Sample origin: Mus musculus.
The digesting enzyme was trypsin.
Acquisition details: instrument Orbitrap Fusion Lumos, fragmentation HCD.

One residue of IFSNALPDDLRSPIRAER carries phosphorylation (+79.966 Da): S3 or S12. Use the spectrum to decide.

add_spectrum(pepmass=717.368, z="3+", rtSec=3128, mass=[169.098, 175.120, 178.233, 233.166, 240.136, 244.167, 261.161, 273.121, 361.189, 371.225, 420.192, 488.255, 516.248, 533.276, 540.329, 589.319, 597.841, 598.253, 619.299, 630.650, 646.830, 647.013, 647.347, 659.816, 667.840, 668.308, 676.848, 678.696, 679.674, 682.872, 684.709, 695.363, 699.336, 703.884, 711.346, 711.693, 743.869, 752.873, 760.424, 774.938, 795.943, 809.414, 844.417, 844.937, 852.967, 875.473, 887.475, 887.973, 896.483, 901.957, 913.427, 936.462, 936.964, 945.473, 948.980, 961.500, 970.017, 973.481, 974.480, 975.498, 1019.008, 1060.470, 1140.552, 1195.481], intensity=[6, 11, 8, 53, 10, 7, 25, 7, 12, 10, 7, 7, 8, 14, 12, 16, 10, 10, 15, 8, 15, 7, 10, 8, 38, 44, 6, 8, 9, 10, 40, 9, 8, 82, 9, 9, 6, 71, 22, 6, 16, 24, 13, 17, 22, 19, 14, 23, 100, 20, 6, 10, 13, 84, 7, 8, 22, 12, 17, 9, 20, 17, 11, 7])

IFSNALPDDLRS[Phospho]PIRAER, modified at S12. Take y12^2 at 752.873, y13^2 at 809.414 and y15^2 at 901.957: this evidence fits S12 and not S3.

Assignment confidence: 99%
Ions assigned:
y1: 175.120
a2: 233.166
b2: 261.161
internal-SNA: 273.121
y6^2: 371.225
internal-FSNA: 420.192
b5-NH3: 516.248
b5: 533.276
y9-H3PO4^2: 540.329
y9^2: 589.319
y10-H3PO4^2: 597.841
y16^3: 630.650
y10^2: 646.830
y17^3: 679.674
precursor-H3PO4^3: 684.709
y12-H3PO4^2: 703.884
precursor-NH3^3: 711.693
y12-H2O^2: 743.869
y12^2: 752.873
y13-H3PO4^2: 760.424
y14-H3PO4^2: 795.943
y13^2: 809.414
y14^2: 844.937
y15-H3PO4^2: 852.967
y16-H3PO4^2: 896.483
y15^2: 901.957
y16-H2O^2: 936.462
y16-NH3^2: 936.964
y16^2: 945.473
y17-H3PO4^2: 970.017
b9: 973.481
y17^2: 1019.008